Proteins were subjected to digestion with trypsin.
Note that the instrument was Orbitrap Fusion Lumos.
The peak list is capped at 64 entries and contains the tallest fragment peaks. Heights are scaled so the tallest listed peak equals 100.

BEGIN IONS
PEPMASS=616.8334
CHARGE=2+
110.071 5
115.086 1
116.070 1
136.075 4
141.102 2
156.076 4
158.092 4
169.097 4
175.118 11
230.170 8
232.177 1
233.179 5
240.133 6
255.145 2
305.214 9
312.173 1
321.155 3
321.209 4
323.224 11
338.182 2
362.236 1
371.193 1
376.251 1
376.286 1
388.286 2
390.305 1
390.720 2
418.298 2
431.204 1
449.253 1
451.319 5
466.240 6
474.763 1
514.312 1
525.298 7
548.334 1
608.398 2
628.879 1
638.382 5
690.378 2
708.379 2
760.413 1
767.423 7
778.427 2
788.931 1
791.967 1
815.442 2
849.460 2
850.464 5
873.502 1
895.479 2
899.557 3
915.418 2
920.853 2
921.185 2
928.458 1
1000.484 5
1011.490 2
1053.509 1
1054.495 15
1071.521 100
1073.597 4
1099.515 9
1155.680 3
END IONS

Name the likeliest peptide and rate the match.
1. [+304.2071]-GYLEQYR (confidence 98%)

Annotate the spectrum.
imm(Y) 136.08; y1-17 158.09; y1 175.12; cleaved tag 305.21; y2-17 321.16; y2 338.18; b1 362.24; y3 466.24; b2 525.30; b3 638.38; b4 767.42; b5 895.48

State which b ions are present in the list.
b1, b2, b3, b4 and b5.